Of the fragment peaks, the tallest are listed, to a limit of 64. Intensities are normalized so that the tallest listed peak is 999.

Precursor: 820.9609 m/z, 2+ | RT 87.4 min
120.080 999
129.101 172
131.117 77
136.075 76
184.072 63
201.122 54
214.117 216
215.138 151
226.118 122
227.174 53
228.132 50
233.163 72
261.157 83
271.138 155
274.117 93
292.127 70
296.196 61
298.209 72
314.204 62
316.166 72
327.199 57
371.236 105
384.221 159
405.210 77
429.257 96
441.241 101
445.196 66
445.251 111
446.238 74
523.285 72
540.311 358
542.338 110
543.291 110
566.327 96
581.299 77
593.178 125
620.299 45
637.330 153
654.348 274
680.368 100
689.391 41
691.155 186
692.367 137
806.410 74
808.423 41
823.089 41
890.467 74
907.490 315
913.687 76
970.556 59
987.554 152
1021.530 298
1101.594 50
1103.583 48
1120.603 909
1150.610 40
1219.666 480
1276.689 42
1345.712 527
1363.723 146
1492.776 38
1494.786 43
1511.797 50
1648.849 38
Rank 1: NVGLGVNPGVGGVVGSFL-(amid)
Est. probability: 0.99
Not ruled out: none
PTMs: amidation on the C-terminus
Molecular formula: C74H121N21O21
Precursor error: +1.6 ppm
Explained intensity: 66%
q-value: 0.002
Organism: Caenorhabditis elegans
Order not shown by the fragments: N1-V2, P8-G9
Assigned peaks:
- y1, 131.117
- y11, 987.554
- y12, 1101.594
- b2, 214.117
- b3, 271.138
- b4, 384.221
- b5, 441.241
- b6, 540.311
- b7, 654.348
- b9, 808.423
- b10, 907.490
- b12, 1021.530
- b13, 1120.603
- b14, 1219.666
- b15, 1276.689
- b16, 1363.723
- b6-17, 523.285
- b7-17, 637.330
- b10-17, 890.467
- b13-17, 1103.583
- b16-18, 1345.712
- b17-18, 1492.776
- internal-GLG, 228.132
- internal-GSF-18, 274.117
- internal-GSF, 292.127
- internal-VGLG, 327.199
- imm. F, 120.080

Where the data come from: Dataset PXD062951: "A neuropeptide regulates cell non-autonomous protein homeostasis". Sample: Caenorhabditis elegans. Sample conditions: material: whole worms (adult hermaphrodites); time: day 2 of adulthood; medium: liquid culture with E. coli OP50; extract: methanol/water/acetic acid peptide extract, delipidated, size-excluded, C18 desalted. Prep note: protease digestion skipped. Instrument | Q Exactive.